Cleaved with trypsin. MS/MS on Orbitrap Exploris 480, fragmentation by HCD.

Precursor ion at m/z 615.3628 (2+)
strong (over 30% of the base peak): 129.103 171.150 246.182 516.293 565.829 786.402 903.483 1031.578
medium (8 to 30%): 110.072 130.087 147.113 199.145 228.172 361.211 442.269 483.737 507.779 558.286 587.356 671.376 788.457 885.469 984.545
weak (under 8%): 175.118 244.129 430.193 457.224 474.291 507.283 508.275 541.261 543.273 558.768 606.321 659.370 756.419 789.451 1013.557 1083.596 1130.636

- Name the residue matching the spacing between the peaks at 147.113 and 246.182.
  gap=99.069; residue=valine (V); residue mass=99.068

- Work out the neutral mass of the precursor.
  1228.711 Da = 2 × (m/z − 1.00728).

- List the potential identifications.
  {"VVKDSNLIDVK": "very strong"}

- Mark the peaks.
  y1-H2O: 129.103
y1-NH3: 130.087
y1: 147.113
a2: 171.150
b2: 199.145
y2-H2O: 228.172
KD internal: 244.129
y2: 246.182
y3: 361.211
DSNL internal: 430.193
b4: 442.269
y4: 474.291
y9-H2O^2: 507.283
y9-NH3^2: 507.779
y9^2: 516.293
y10^2: 565.829
b7: 756.419
y7: 788.457
y8-H2O: 885.469
y8: 903.483
b9: 984.545
y9-H2O: 1013.557
y9: 1031.578
b10: 1083.596
y10: 1130.636

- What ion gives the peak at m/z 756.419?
  m/z: 756.419 | Ion: b7 | Description: the first 7 residues (VVKDSNL), charge 1+